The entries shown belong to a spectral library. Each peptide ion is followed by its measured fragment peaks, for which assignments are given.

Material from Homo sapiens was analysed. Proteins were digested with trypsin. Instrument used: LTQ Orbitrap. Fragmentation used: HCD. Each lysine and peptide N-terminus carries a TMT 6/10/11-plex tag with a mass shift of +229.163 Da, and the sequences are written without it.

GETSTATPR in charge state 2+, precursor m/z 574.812
[
* 110.071 [3]
* 112.087 [13] [Imm-R-NH3]
* 113.071 [4]
* 115.087 [12]
* 116.071 [6]
* 140.082 [17]
* 145.097 [3] [int. TA-CO]
* 155.082 [3] [int. TA-H2O]
* 157.109 [3] [y1-H2O]
* 158.092 [16] [y1-NH3]
* 171.076 [2]
* 173.092 [4] [int. TA]
* 173.150 [3]
* 175.119 [32] [y1]
* 175.156 [4]
* 176.160 [5]
* 185.104 [5]
* 186.153 [3]
* 188.160 [12]
* 209.092 [2]
* 212.140 [9]
* 213.124 [3]
* 227.429 [3]
* 229.167 [7]
* 230.150 [4]
* 230.170 [100] [intact tag]
* 248.181 [3]
* 254.162 [2] [y2-H2O]
* 255.129 [3]
* 255.146 [63] [y2-NH3]
* 259.197 [4] [a1]
* 272.172 [32] [y2]
* 273.213 [6]
* 284.650 [2]
* 287.192 [10] [b1]
* 312.168 [5]
* 313.245 [3]
* 335.175 [10]
* 338.181 [3]
* 343.162 [2]
* 344.177 [3]
* 345.198 [22]
* 356.193 [7] [y3-NH3]
* 362.223 [6]
* 373.220 [3] [y3]
* 374.223 [3]
* 376.276 [4]
* 388.240 [12] [a2]
* 416.235 [18] [b2]
* 439.227 [2]
* 444.257 [4] [y4]
* 459.221 [3]
* 460.226 [4]
* 464.750 [3]
* 473.255 [2]
* 473.293 [5]
* 489.287 [6] [a3]
* 490.319 [3]
* 491.321 [4]
* 517.285 [14] [b3]
* 530.783 [5]
* 545.304 [5] [y5]
* 546.336 [11]
* 552.797 [38]
* 565.804 [17] [prec-H2O^2]
* 586.304 [6] [b4-H2O]
* 604.314 [24] [b4]
* 632.336 [8] [y6]
* 661.341 [8]
* 677.368 [15] [a5]
* 687.353 [22] [b5-H2O]
* 689.361 [5]
* 691.395 [3]
* 704.376 [4]
* 705.363 [49] [b5]
* 705.438 [3]
* 732.375 [6]
* 733.386 [16] [y7]
* 748.402 [13] [a6]
* 758.394 [7] [b6-H2O]
* 776.400 [42] [b6]
* 806.420 [3]
* 833.420 [14]
* 849.453 [10] [a7]
* 859.437 [9] [b7-H2O]
* 862.428 [2] [y8]
* 875.424 [5]
* 877.447 [16] [b7]
* 901.441 [4]
* 905.445 [4]
* 919.449 [12]
* 930.450 [4]
* 946.459 [8]
* 947.460 [17]
* 972.475 [2]
* 973.468 [9]
* 974.465 [10]
* 990.485 [19]
* 991.485 [43]
* 994.494 [36]
]
Chance of being right: 99%

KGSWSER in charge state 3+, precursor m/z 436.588
[
* 110.071 [6]
* 112.087 [20] [Imm-R-NH3]
* 113.071 [5]
* 115.087 [10]
* 116.071 [17]
* 119.082 [3]
* 132.069 [3]
* 154.061 [4]
* 155.126 [3]
* 157.109 [4] [y1-H2O]
* 158.093 [21] [y1-NH3]
* 158.129 [3]
* 159.092 [19] [Imm-W]
* 171.430 [3]
* 171.441 [3]
* 173.150 [5]
* 175.119 [96] [y1]
* 175.156 [5]
* 186.153 [4]
* 188.160 [7]
* 189.087 [3]
* 217.082 [5]
* 219.949 [3]
* 227.103 [3]
* 227.422 [3]
* 227.435 [5]
* 229.167 [4]
* 230.170 [100] [intact tag]
* 230.185 [3]
* 247.198 [6]
* 252.098 [4]
* 269.125 [6]
* 274.119 [3]
* 280.220 [11]
* 294.218 [6] [b1^2]
* 297.194 [7]
* 301.208 [4]
* 304.162 [3] [y2]
* 308.731 [5]
* 313.244 [3]
* 322.729 [3] [b2^2]
* 351.240 [3]
* 352.247 [11]
* 356.154 [2]
* 366.246 [16] [b3^2]
* 374.166 [5] [y3-NH3]
* 376.277 [6]
* 391.194 [8] [y3]
* 400.278 [3]
* 422.788 [7]
* 424.275 [3]
* 426.584 [6]
* 429.302 [5]
* 432.312 [3]
* 438.272 [6]
* 444.784 [3]
* 445.287 [44]
* 452.299 [3]
* 459.284 [16] [b4^2]
* 474.330 [2]
* 480.805 [3]
* 487.838 [3]
* 488.802 [17]
* 493.794 [7] [b5-H2O^2]
* 502.800 [15] [b5^2]
* 515.302 [24]
* 539.794 [11]
* 553.323 [17]
* 566.807 [6]
* 567.315 [11]
* 573.359 [3]
* 574.354 [6]
* 575.313 [32]
* 575.814 [64]
* 604.321 [4]
* 626.188 [2]
* 664.304 [4] [y5]
* 693.187 [3]
* 714.438 [4]
* 721.326 [20] [y6]
* 732.443 [6]
* 735.448 [3]
* 760.434 [4]
* 819.476 [3]
* 850.474 [3]
* 921.461 [6]
* 948.507 [3]
* 951.526 [3]
* 963.479 [3]
* 974.472 [3]
* 975.487 [5]
* 976.480 [10]
* 980.507 [4]
* 991.490 [15]
* 993.497 [37]
* 995.495 [10]
* 997.522 [5]
* 999.508 [14]
* 1002.468 [2]
* 1019.498 [3]
]
Chance of being right: 99%

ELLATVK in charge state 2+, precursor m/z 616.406
[
* 110.071 [12]
* 119.410 [1]
* 120.081 [2]
* 136.076 [2]
* 155.126 [1]
* 156.123 [1]
* 157.133 [2] [int. LA-CO]
* 158.129 [2]
* 173.092 [1] [int. AT]
* 173.150 [6]
* 175.119 [3]
* 175.156 [6]
* 185.129 [1] [int. LA]
* 186.153 [6]
* 188.160 [10]
* 199.181 [2] [int. LL-CO]
* 218.150 [2]
* 219.155 [2]
* 220.150 [2]
* 221.160 [2]
* 222.157 [1]
* 227.176 [3] [int. LL]
* 229.167 [4]
* 230.170 [100] [intact tag]
* 243.134 [1]
* 248.181 [6]
* 268.166 [2] [int. LAT-H2O]
* 286.176 [2] [int. LAT]
* 298.212 [1] [int. LLA]
* 313.244 [1]
* 314.171 [1]
* 315.172 [1]
* 315.259 [3]
* 316.171 [1]
* 318.218 [1]
* 331.218 [32] [a1]
* 343.255 [3]
* 345.197 [2]
* 358.206 [3]
* 358.232 [1]
* 359.213 [79] [b1]
* 375.273 [2]
* 376.276 [52] [y1]
* 381.250 [2]
* 399.260 [1] [int. LLAT]
* 418.267 [1]
* 420.267 [1]
* 444.303 [21] [a2]
* 451.790 [3]
* 471.297 [2]
* 472.297 [64] [b2]
* 474.339 [1]
* 475.345 [23] [y2]
* 480.316 [2]
* 490.305 [1]
* 507.319 [1]
* 532.365 [2]
* 557.387 [12] [a3]
* 571.342 [2]
* 575.393 [1]
* 576.393 [31] [y3]
* 584.385 [2]
* 585.382 [53] [b3]
* 594.393 [3]
* 603.398 [2]
* 604.387 [1]
* 607.400 [4] [prec-H2O^2]
* 628.425 [4] [a4]
* 629.421 [3] [y4-H2O]
* 646.428 [2]
* 647.430 [40] [y4]
* 655.417 [2]
* 656.419 [40] [b4]
* 713.435 [6]
* 716.482 [2]
* 729.472 [5] [a5]
* 739.456 [13] [b5-H2O]
* 742.504 [1] [y5-H2O]
* 745.445 [1]
* 756.469 [1]
* 757.466 [32] [b5]
* 760.514 [24] [y5]
* 776.413 [1]
* 810.531 [1]
* 812.507 [1]
* 828.541 [3] [a6]
* 838.524 [9] [b6-H2O]
* 845.507 [1]
* 855.597 [1]
* 856.534 [8] [b6]
* 873.599 [17] [y6]
* 874.542 [2]
* 984.629 [2]
* 1002.641 [8]
* 1030.656 [1]
* 1055.670 [2]
* 1056.666 [4]
* 1059.672 [3]
* 1073.682 [13]
* 1074.682 [31]
]
Chance of being right: 99%